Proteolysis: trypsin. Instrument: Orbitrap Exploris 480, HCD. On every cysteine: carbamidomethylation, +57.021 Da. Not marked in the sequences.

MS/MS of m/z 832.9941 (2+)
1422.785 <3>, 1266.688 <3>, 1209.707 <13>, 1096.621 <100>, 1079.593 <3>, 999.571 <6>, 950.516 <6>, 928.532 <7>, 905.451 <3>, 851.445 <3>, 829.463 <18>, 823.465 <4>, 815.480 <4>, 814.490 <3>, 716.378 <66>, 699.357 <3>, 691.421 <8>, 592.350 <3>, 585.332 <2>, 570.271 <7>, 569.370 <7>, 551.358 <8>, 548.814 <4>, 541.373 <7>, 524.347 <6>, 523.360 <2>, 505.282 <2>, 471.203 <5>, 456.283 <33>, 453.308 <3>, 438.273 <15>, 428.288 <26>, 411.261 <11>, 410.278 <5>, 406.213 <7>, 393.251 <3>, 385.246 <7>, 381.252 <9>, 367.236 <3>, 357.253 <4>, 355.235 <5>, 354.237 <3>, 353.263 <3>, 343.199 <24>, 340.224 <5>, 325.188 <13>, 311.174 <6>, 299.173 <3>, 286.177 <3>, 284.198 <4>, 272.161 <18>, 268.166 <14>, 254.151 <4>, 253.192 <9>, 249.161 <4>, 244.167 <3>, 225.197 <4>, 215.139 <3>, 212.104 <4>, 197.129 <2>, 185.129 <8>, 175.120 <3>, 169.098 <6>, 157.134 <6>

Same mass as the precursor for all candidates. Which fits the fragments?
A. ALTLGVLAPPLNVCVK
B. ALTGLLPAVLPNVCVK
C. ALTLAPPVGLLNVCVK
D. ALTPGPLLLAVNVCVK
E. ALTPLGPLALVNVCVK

The answer is ALTGLLPAVLPNVCVK, option B.

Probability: 99%
Peaks accounted for:
157.134 → a2
169.098 → PA internal
185.129 → b2
197.129 → LT-H2O internal
212.104 → PN internal
215.139 → LT internal
254.151 → LTG-H2O internal
268.166 → b3-H2O
272.161 → LTG internal
284.198 → GLL internal
286.177 → b3
311.174 → PNV internal
325.188 → b4-H2O
343.199 → b4
381.252 → GLLP internal
385.246 → LTGL internal
406.213 → y3
428.288 → a5
438.273 → b5-H2O
456.283 → b5
471.203 → PNVC internal
505.282 → y4
541.373 → a6
548.814 → y10++
551.358 → b6-H2O
569.370 → b6
570.271 → PNVCV internal
592.350 → PAVLPN internal
699.357 → y6-NH3
716.378 → y6
829.463 → y7
928.532 → y8
999.571 → y9
1079.593 → y10-NH3
1096.621 → y10
1209.707 → y11